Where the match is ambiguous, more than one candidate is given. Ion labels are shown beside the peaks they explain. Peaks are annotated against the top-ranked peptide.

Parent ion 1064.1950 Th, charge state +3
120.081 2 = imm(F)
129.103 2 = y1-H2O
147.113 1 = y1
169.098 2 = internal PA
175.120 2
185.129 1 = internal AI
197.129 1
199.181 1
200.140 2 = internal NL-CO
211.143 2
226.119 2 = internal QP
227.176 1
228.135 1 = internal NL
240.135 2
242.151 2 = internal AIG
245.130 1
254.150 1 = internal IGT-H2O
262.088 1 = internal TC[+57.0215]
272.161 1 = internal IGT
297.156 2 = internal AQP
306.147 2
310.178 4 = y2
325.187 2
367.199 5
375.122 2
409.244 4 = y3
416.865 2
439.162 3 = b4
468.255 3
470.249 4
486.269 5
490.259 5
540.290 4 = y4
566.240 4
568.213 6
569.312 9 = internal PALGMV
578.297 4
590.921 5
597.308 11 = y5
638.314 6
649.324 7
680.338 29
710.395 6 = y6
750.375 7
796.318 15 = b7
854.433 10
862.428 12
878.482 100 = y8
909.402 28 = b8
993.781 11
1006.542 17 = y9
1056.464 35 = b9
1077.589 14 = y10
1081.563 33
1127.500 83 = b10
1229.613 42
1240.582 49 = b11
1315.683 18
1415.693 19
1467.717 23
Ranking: {"DEGHEIDIFAIGTNLVTC[+57.0215]QAQPALGMVYK": "99%"}
Modifications: carbamidomethylation on C18; Chemical formula: C140H220N36O45S2; Monoisotopic mass: 3189.5475 Da; Precursor error: +4.9 ppm; Share of listed intensity explained: 59%; Bond coverage: 15 of 28; Protein match: Nicotinate phosphoribosyltransferase (BN1205_039850, B6KP60); Measured neutral mass: 3189.563 Da; Order not fixed by the main ion series: D1-H4, E5-D7, G12-Q19, P22-A23

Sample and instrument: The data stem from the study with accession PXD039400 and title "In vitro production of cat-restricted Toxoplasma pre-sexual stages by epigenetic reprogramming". Organisms in this study: Homo sapiens and Toxoplasma gondii RH. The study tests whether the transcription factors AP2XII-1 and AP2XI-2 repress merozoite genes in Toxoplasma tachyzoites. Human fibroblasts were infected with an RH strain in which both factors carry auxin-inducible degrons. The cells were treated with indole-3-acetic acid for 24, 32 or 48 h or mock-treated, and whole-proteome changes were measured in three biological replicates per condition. Sample details: strain: RH AP2XII-1 mAID / AP2XI-2 mAID; material: infected human foreskin fibroblast cells; genotype: AP2XII-1 and AP2XI-2 conditional double knockdown (auxin-inducible degron); treatment: indole-3-acetic acid (AP2 depletion); time: 48 h; medium: DMEM with 10% fetal bovine serum. The protease used was trypsin. For these measurements the instrument was Q Exactive HF.